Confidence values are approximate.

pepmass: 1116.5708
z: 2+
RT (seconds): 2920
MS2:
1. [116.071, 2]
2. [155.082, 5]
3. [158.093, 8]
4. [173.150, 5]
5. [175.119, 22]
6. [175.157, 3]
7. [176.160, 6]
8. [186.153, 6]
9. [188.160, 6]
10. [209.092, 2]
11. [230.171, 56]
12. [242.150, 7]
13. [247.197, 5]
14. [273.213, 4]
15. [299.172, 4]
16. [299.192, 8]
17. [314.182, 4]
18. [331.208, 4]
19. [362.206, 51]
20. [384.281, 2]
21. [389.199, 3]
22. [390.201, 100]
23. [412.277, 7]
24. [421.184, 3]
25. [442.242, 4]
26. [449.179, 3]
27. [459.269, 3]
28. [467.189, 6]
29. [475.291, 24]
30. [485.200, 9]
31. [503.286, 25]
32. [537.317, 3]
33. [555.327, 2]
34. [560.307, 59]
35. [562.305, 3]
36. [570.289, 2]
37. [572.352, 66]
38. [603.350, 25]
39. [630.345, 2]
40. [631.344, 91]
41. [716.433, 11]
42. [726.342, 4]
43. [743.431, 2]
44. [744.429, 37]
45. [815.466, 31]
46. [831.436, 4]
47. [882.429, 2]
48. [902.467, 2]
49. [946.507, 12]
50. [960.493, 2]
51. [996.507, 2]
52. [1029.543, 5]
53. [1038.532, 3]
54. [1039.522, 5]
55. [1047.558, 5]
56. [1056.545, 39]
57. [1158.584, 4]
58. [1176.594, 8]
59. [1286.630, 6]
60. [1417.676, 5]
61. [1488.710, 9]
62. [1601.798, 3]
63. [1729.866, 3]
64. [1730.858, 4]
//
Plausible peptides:
  [TMT6plex]-C[Carbamidomethyl]IGAIAMTEPGAGSDLQGVR - very high
Molecular formula: C90[13C]4H159N26[15N]O31S2 | Theoretical neutral mass: 2231.1241 Da | Backbone bonds with an ion: 15 of 19 | Source protein: Long-chain specific acyl-CoA dehydrogenase, mitochondrial (Acadl, P51174) | Residues: 166-185 | Species: Mus musculus
Identified fragments: internal PG at 155.08; y1-NH3 at 158.09; y1 at 175.12; tag ion at 230.17; internal LQ at 242.15; internal LQG at 299.17; y3-NH3 at 314.18; y3 at 331.21; a1 at 362.21; b1 at 390.20; y4-NH3 at 442.24; y4 at 459.27; a2 at 475.29; internal PGAGSD at 485.20; b2 at 503.29; y5-NH3 at 555.33; b3 at 560.31; y5 at 572.35; a4 at 603.35; b4 at 631.34; a5 at 716.43; b5 at 744.43; b6 at 815.47; y8 at 831.44; y9 at 902.47; b7 at 946.51; b8-H2O at 1029.54; y11-H2O at 1038.53; y11-NH3 at 1039.52; b8 at 1047.56; y11 at 1056.55; b9-H2O at 1158.58; b9 at 1176.59; y13 at 1286.63; y14 at 1417.68; y15 at 1488.71; y16 at 1601.80; y18 at 1729.87; y18+i at 1730.86

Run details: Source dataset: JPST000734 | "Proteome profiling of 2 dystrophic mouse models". The sample was obtained from Mus musculus. Sample details: strain: C57BL/6 background; material: tibialis anterior muscle; health: mixed: healthy and Duchenne muscular dystrophy models; time: 80 weeks of age; multiplexed genotypes: wild type, mdx, mdx52 (3 mice each); fraction: IEF fraction 40. Enzyme used for proteolysis: trypsin. Acquired on Q Exactive with HCD.